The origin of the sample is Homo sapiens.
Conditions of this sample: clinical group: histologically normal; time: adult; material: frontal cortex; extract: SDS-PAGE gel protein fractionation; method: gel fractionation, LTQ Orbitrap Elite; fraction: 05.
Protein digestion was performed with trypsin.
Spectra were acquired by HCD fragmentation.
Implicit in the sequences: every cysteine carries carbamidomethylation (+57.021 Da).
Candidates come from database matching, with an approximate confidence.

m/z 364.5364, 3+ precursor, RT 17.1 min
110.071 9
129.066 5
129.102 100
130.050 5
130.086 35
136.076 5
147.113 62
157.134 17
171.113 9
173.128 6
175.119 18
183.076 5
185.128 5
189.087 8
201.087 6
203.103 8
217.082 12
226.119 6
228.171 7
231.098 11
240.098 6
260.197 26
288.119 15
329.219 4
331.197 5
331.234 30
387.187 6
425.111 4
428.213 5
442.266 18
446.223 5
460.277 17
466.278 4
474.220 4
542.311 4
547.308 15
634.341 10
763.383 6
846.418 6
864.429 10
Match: VKTESSEALK
Reliability: 99%
PTMs: none | Elemental formula: C46H82N12O18 | Theoretical neutral mass: 1090.5870 Da | Mass error: +0.3 ppm | Intensity explained: 81% | From protein: Microtubule-associated protein 1A (MAP1A, P78559) | Neutral mass: 1090.587 Da | Residues the ladder does not order: V1-K2
Explained peaks: [(147.113, "y(1)"), (260.197, "y(2)"), (331.234, "y(3)"), (460.277, "y(4)"), (547.308, "y(5)"), (634.341, "y(6)"), (763.383, "y(7)"), (864.429, "y(8)"), (228.171, "b(2)"), (329.219, "b(3)"), (129.102, "y(1)-H2O"), (130.086, "y(1)-NH3"), (442.266, "y(4)-H2O"), (846.418, "y(8)-H2O"), (157.134, "AL-CO internal"), (183.076, "EA-H2O internal"), (185.128, "AL internal"), (189.087, "ES-CO internal"), (201.087, "EA internal"), (203.103, "TE-CO internal"), (217.082, "ES internal"), (231.098, "TE internal"), (288.119, "SEA internal"), (446.223, "KTES internal")]